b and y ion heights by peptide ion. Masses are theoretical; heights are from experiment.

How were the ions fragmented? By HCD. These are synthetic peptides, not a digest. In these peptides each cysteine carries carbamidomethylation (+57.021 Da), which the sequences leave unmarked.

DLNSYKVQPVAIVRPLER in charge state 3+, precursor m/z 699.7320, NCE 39
#1 175.119;62 y1
#2 229.118;41 b2
#3 304.162;3 y2
#4 343.161;19 b3
#5 385.238;2 y6^2
#6 430.193;13 b4
#7 441.780;2 y7^2
#8 477.298;5 y8^2
#9 514.298;31 y4
#10 526.832;3 y9^2
#11 575.359;98 y10^2
#12 639.388;52 y11^2
#13 670.399;2 y5
#14 688.922;100 y12^2
#15 752.970;64 y13^2
#16 769.468;3 y6
#17 820.420;5 b7
#18 834.501;28 y14^2
#19 878.017;20 y15^2
#20 882.552;2 y7
#21 935.039;11 y16^2
#22 948.479;3 b8
#23 953.589;4 y8
#24 1052.657;3 y9
#25 1149.710;20 y10
#26 1277.769;4 y11
#27 1376.837;2 y12

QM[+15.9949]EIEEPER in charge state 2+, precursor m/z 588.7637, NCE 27
#1 175.119;9 y1
#2 276.101;11 b2
#3 304.162;2 y2
#4 386.695;2 y6^2
#5 401.214;74 y3
#6 405.144;3 b3
#7 451.217;1 y7^2
#8 518.228;2 b4
#9 524.734;4 y8^2
#10 530.257;48 y4
#11 647.271;2 b5
#12 659.299;100 y5
#13 772.384;32 y6
#14 776.313;2 b6
#15 901.426;53 y7
#16 1048.462;4 y8

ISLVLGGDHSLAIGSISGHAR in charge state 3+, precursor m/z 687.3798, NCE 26
#1 175.119;14 y1
#2 201.123;31 b2
#3 314.207;20 b3
#4 392.707;9 y8^2
#5 413.276;24 b4
#6 440.236;17 y4
#7 490.264;9 b10^2
#8 527.268;33 y5
#9 638.867;8 b13^2
#10 640.353;11 y6
#11 727.385;11 y7
#12 739.379;22 y15^2
#13 767.435;10 b16^2
#14 767.890;100 y16^2
#15 784.406;35 y8
#16 824.432;84 y17^2
#17 873.966;46 y18^2
#18 897.490;18 y9
#19 930.508;25 y19^2
#20 968.527;10 y10
#21 974.024;42 y20^2
#22 979.521;10 b10
#23 1163.642;28 b12

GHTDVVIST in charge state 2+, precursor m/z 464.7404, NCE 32
#1 120.066;47 y1
#2 195.088;31 b2
#3 207.098;56 y2
#4 296.135;12 b3
#5 305.153;1 b6^2
#6 320.182;2 y3
#7 411.162;28 b4
#8 510.231;85 b5
#9 609.299;100 b6
#10 722.383;16 b7
#11 809.415;2 b8

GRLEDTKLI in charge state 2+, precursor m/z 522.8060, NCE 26
#1 132.102;12 y1
#2 245.186;57 y2
#3 373.281;7 y3
#4 400.717;15 b7^2
#5 457.259;100 b8^2
#6 474.329;29 y4
#7 571.283;55 b5
#8 672.331;33 b6
#9 800.426;83 b7

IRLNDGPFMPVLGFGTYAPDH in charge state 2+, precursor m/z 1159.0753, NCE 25
#1 156.077;30 y1
#2 271.104;5 y2
#3 368.156;100 y3
#4 439.194;28 y4
#5 602.257;6 y5
#6 612.346;71 b5
#7 669.368;3 b6
#8 703.305;4 y6
#9 760.326;13 y7
#10 858.451;2 b16^2
#11 907.394;5 y8
#12 913.489;8 b8
#13 964.416;19 y9
#14 975.501;3 b18^2
#15 1044.530;35 b9
#16 1077.500;12 y10
#17 1081.541;4 b20^2
#18 1102.533;2 y20^2
#19 1141.582;11 b10
#20 1240.651;13 b11
#21 1273.621;27 y12
#22 1353.735;15 b12
#23 1404.662;4 y13
#24 1410.756;5 b13
#25 1557.825;8 b14
#26 1614.846;3 b15
#27 1648.783;2 y15
#28 1705.804;23 y16
#29 1715.894;5 b16
#30 1878.957;10 b17
#31 1949.994;35 b18

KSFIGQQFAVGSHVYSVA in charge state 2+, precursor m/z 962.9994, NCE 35
#1 189.123;12 y2
#2 216.134;19 b2
#3 363.203;19 b3
#4 476.287;32 b4
#5 504.269;11 b9^2
#6 582.314;9 b11^2
#7 661.367;13 b6
#8 675.346;13 y6
#9 694.359;100 b13^2
#10 743.894;36 b14^2
#11 762.378;10 y7
#12 789.425;21 b7
#13 819.400;12 y8
#14 825.425;19 b15^2
#15 918.468;16 y9
#16 918.476;16 b17^2
#17 936.494;19 b8
#18 989.505;17 y10
#19 1007.531;43 b9
#20 1106.599;35 b10
#21 1163.621;19 b11
#22 1250.653;62 b12

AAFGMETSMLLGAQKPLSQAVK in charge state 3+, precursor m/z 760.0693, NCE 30
#1 143.081;22 b2
#2 147.113;13 y1
#3 246.181;8 y2
#4 290.150;17 b3
#5 317.218;11 y3
#6 347.171;23 b4
#7 478.212;8 b5
#8 532.309;7 y5
#9 563.833;15 y11^2
#10 607.254;3 b6
#11 620.375;15 y12^2
#12 676.917;13 y13^2
#13 742.437;65 y14^2
#14 742.446;65 y7
#15 785.953;37 y15^2
#16 836.477;82 y16^2
#17 870.541;13 y8
#18 900.998;81 y17^2
#19 966.518;40 y18^2
#20 995.029;100 y19^2
#21 998.599;9 y9
#22 1068.563;24 y20^2
#23 1126.658;42 y11
#24 1239.742;18 y12
#25 1352.826;8 y13

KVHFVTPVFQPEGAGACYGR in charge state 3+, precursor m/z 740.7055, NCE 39
#1 175.119;100 y1
#2 228.171;5 b2
#3 232.140;8 y2
#4 365.230;5 b3
#5 395.204;9 y3
#6 405.237;10 b7^2
#7 454.771;6 b8^2
#8 512.298;5 b4
#9 555.234;5 y4
#10 611.366;6 b5
#11 626.271;6 y5
#12 683.293;22 y6
#13 712.414;14 b6
#14 754.330;6 y7
#15 809.467;6 b7
#16 811.352;42 y8
#17 908.535;12 b8
#18 940.394;20 y9
#19 1037.447;60 y10

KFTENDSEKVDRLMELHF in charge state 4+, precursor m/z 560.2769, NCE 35
#1 166.086;100 y1
#2 276.171;12 b2
#3 303.145;48 y2
#4 416.229;7 y3
#5 473.252;7 y7^2
#6 501.926;15 y12^3
#7 506.261;5 b4
#8 530.766;9 y8^2
#9 545.272;9 y4
#10 580.300;21 y9^2
#11 621.297;9 y15^3
#12 644.348;20 y10^2
#13 654.979;20 y16^3
#14 676.312;7 y5
#15 704.002;7 y17^3
#16 735.331;11 b6
#17 752.385;9 y12^2
#18 809.898;7 y13^2
#19 866.920;20 y14^2
#20 911.936;11 b15^2
#21 931.441;17 y15^2
#22 981.965;11 y16^2